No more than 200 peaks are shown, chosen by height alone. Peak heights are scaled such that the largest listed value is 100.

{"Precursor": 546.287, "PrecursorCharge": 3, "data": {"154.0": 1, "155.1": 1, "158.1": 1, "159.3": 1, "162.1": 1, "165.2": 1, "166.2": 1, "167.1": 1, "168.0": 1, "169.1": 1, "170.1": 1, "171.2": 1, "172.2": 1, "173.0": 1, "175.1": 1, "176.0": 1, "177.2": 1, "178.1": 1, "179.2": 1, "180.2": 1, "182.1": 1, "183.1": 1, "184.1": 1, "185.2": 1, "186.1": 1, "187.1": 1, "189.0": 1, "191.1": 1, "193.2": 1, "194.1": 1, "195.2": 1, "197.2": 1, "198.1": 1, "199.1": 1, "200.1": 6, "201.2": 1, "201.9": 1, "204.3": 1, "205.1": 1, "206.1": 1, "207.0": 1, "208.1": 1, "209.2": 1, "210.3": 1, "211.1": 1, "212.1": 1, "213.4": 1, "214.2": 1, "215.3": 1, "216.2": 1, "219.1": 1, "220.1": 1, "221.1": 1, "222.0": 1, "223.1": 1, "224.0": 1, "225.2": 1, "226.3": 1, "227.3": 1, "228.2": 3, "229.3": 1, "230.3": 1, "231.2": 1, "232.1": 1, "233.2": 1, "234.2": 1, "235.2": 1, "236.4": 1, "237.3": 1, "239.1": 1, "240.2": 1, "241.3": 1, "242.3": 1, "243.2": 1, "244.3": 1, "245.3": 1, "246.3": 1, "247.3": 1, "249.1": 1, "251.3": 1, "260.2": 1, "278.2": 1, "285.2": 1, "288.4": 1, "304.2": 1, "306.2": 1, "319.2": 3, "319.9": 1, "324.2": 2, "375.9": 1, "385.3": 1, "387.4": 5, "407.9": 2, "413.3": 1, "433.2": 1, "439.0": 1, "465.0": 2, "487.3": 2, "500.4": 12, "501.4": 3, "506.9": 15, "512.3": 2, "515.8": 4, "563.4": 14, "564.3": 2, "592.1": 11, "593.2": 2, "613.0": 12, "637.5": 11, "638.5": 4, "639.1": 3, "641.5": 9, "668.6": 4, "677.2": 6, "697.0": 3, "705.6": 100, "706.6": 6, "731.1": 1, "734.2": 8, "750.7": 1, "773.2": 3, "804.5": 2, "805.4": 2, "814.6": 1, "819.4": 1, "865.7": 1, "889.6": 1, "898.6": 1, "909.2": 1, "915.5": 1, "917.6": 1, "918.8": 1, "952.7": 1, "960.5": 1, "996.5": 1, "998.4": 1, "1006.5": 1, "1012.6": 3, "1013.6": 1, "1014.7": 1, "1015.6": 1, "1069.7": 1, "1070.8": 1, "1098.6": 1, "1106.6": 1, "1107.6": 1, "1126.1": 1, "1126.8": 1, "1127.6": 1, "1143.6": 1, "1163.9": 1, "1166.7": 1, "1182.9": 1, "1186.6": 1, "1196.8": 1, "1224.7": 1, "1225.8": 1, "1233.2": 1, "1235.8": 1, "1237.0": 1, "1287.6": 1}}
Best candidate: (+57.02)-GIGQVLPTHLMEER, probability 70%
Peak annotations:
200.1  a2+
228.2  b2+
407.9  y6++
506.9  y8++
512.3  b5+
563.4  y9++
613.0  y10++
705.6  y12++
1012.6  y8+
1013.6  y8+ 13C

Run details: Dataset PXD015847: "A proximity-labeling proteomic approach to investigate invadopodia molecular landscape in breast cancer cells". Taxon: Homo sapiens. Sample conditions: strain: MDA-MB-231; material: cells; extract: avidin pulldown of biotinylated proteins. Proteolytic enzyme: trypsin. Analysis was carried out on LTQ Orbitrap Velos. Low-resolution MS/MS; allow 0.5 m/z on fragment masses.